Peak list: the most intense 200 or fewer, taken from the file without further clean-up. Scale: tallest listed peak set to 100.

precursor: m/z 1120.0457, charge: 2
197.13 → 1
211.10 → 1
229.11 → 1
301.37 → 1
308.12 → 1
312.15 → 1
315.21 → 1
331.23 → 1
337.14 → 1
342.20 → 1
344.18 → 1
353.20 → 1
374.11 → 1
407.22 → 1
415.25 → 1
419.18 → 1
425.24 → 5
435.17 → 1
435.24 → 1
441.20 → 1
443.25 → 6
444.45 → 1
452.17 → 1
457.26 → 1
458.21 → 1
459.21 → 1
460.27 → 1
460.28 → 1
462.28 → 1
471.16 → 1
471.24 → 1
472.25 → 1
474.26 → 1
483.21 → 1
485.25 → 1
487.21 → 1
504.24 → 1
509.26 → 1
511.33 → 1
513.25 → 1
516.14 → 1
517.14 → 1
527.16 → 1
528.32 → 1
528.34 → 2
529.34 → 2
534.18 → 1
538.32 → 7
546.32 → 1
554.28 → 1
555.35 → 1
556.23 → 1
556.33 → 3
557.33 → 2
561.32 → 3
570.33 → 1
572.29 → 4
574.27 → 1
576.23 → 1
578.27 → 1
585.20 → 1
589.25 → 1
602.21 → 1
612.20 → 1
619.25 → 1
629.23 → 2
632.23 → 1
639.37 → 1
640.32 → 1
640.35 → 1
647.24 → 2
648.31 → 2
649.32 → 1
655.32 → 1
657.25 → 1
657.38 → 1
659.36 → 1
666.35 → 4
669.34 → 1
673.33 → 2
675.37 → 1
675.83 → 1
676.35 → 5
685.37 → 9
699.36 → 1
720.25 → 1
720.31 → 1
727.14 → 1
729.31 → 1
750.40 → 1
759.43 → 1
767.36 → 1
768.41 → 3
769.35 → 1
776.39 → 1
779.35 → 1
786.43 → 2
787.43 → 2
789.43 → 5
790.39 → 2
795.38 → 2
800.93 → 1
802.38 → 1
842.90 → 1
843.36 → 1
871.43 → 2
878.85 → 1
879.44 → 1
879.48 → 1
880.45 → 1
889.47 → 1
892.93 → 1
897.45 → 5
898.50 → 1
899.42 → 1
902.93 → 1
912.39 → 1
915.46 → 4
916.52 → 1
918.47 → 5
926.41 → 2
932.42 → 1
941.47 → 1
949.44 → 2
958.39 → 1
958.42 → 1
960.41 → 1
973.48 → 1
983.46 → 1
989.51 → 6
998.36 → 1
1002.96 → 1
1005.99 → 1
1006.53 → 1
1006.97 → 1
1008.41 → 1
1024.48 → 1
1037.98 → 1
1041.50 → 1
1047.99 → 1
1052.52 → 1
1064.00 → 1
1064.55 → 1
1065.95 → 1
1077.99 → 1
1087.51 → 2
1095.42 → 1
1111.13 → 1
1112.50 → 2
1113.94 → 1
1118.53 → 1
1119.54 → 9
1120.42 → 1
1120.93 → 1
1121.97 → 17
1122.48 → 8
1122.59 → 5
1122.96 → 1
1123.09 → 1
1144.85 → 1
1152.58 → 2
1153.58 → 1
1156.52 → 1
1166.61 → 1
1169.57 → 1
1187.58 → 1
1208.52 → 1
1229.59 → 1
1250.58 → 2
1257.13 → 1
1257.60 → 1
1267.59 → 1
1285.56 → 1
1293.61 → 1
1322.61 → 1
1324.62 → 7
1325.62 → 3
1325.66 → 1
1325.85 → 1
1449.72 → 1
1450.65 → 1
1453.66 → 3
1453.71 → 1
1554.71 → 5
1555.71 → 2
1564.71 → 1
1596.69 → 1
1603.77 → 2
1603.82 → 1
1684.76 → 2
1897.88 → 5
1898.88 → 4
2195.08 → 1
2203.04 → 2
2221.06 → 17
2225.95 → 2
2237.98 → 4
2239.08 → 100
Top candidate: LDITLETEGDYAELDTELAK
ID confidence: almost certain
Close rivals: n/a
Modifications: none
Molecular formula: C97H155N21O39
Calculated monoisotopic mass: 2238.0791 Da
Explained intensity: 55%
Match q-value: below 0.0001
Protein: Inter-alpha-trypsin inhibitor heavy chain 2 (itih2, A0A8D0D569)
Order not fixed by the main ion series: L1-D2, L18-K20
What each peak is: 331.23 y_3, 460.27 y_4, 561.32 y_5, 676.35 y_6, 789.43 y_7, 918.47 y_8, 989.51 y_9, 1152.58 y_10, 1267.59 y_11, 1324.62 y_12, 1453.66 y_13, 1554.71 y_14, 1897.88 y_17, 949.44 y_17^2, 1005.99 y_18^2, 229.11 b_2, 342.20 b_3, 443.25 b_4, 556.33 b_5, 685.37 b_6, 786.43 b_7, 915.46 b_8, 1087.51 b_10, 1250.58 b_11, 1450.65 b_13, 769.35 y_14-17^2, 211.10 b_2-18, 425.24 b_4-18, 538.32 b_5-18, 768.41 b_7-18, 897.45 b_8-18, 415.25 a_4, 528.34 a_5, 657.38 a_6, 2239.08 prec, 344.18 int. TLE, 557.33 b_5 isotope, 787.43 b_7 isotope, 1153.58 y_10 isotope, 1325.62 y_12 isotope, 1555.71 y_14 isotope, 1898.88 y_17 isotope

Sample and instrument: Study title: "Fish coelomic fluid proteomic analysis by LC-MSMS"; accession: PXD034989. Protease for the digest: trypsin. Data acquired on timsTOF Pro.